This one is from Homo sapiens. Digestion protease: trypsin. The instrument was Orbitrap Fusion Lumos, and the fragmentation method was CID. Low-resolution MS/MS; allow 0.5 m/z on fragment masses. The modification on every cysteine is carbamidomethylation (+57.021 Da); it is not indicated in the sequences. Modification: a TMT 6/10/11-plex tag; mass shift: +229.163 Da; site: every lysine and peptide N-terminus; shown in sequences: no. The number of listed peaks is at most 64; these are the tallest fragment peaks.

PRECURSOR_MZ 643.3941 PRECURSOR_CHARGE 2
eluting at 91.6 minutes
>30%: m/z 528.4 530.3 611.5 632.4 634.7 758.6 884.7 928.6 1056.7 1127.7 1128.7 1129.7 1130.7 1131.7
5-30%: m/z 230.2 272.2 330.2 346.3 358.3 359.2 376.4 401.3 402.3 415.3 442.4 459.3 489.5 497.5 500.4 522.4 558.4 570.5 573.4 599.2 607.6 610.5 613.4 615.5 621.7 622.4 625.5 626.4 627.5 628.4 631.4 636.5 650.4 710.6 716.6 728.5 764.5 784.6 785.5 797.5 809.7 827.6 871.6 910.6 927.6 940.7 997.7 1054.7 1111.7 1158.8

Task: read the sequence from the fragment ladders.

Charge 2+ and m/z 643.3941 put the neutral mass of the precursor at 1284.774 Da.

y-ion ladder, read starting at the C-terminus, from H2O plus a proton (19.018):
y(n) 402.3: +383.3 = a gap (residues unknown)
y(n) 459.3: +57.0 = G
y(n) 558.4: +99.1 = V
y(n) 758.6: +200.2 = a gap that could be A + E, or L/I + S, or T + V
y(n) 871.6: +113.0 = L/I
y(n) 928.6: +57.0 = G
Remainder from the last y ion to MH+: 357.2 = Q with the terminal +229.16

b-ion ladder, read starting at the N-terminus, from a single proton (1.007):
b1 358.3: +357.3 = Q with the terminal +229.16
b2 415.3: +57.0 = G
b3 528.4: +113.1 = L/I
b5 728.5: +200.1 = a gap that could be A + E, or L/I + S, or T + V
b6 827.6: +99.1 = V
b7 884.7: +57.1 = G
b8 997.7: +113.0 = L/I
b9 1054.7: +57.0 = G
b10 1111.7: +57.0 = G
From the end of the b ladder to the whole peptide (MH+, less water): 156.1 = R

The steps fix QGL[200.1 Da]VGLGGR, where a mass stands for residues that they leave open. L stands for leucine or isoleucine, which have the same mass.

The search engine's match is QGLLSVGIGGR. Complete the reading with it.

Gap 200.1 -> LS (200.116)
The whole peptide comes to 1284.772 Da, against 1284.774 measured.

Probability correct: 99%
Ions assigned: 402.3 [y4], 459.3 [y5], 230.2 [y5++], 558.4 [y6], 758.6 [y8], 871.6 [y9], 928.6 [y10], 358.3 [b1], 415.3 [b2], 528.4 [b3], 728.5 [b5], 827.6 [b6], 884.7 [b7], 997.7 [b8], 1054.7 [b9], 1111.7 [b10], 272.2 [y3-NH3], 628.4 [y7-NH3], 910.6 [y10-H2O], 710.6 [b5-H2O], 809.7 [b6-H2O], 330.2 [a1], 500.4 [a3], 634.7 [prec-H2O++]